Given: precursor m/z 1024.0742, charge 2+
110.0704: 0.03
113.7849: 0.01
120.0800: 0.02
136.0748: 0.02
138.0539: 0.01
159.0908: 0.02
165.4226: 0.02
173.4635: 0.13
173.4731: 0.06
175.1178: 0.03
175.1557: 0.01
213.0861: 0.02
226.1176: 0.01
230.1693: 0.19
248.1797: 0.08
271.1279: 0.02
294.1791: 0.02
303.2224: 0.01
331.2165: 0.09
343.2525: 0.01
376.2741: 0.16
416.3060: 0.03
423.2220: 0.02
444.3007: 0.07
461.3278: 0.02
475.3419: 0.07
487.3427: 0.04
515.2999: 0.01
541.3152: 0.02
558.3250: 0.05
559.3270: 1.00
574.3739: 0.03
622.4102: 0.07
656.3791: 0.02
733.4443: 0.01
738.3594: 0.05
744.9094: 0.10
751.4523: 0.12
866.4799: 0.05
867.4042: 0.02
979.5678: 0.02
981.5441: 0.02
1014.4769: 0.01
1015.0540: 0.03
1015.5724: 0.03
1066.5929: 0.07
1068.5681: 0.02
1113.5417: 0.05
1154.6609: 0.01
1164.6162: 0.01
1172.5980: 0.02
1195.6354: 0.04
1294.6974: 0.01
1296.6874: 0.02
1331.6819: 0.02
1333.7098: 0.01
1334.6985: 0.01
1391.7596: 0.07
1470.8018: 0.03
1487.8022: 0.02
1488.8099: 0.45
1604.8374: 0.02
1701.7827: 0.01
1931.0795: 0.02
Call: (+229.16)-TLDPPVESLDEFVK(+229.16) (confidence 99%)
Elemental formula: C88[13C]8H153N17[15N]2O29; Precursor mass error: +2.3 ppm; Matched intensity: 75%; Backbone bonds with an ion: 13 of 13; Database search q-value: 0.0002; Taxon: Chaetomium thermophilum
Identified fragments: 120.0800 (Imm-F), 213.0861 (DP internal), 230.1693 (tag ion), 294.1791 (PPV internal), 303.2224 (a1), 331.2165 (b1), 376.2741 (y1), 416.3060 (a2), 423.2220 (LDPP internal), 444.3007 (b2), 475.3419 (y2), 541.3152 (b3-H2O), 559.3270 (b3), 622.4102 (y3), 656.3791 (b4), 733.4443 (y4-H2O), 744.9094 (y11(2+)), 751.4523 (y4), 866.4799 (y5), 979.5678 (y6), 981.5441 (b7), 1015.0540 (p-H2O(2+)), 1066.5929 (y7), 1068.5681 (b8), 1195.6354 (y8), 1294.6974 (y9), 1296.6874 (b10), 1391.7596 (y10), 1470.8018 (y11-H2O), 1488.8099 (y11)

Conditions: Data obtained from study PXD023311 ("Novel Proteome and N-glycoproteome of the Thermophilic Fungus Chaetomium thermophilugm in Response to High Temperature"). Sample: Thermochaetoides thermophila. Recorded for this sample: strain: CGMCC 3.17990; material: mycelium; medium: CCM medium; time: 3 days growth; temperature: 30, 50 and 55 °C mixed in one TMT set; fraction: 10. Proteins were cut into peptides with trypsin. Instrument: Q Exactive Plus (fragmentation by HCD).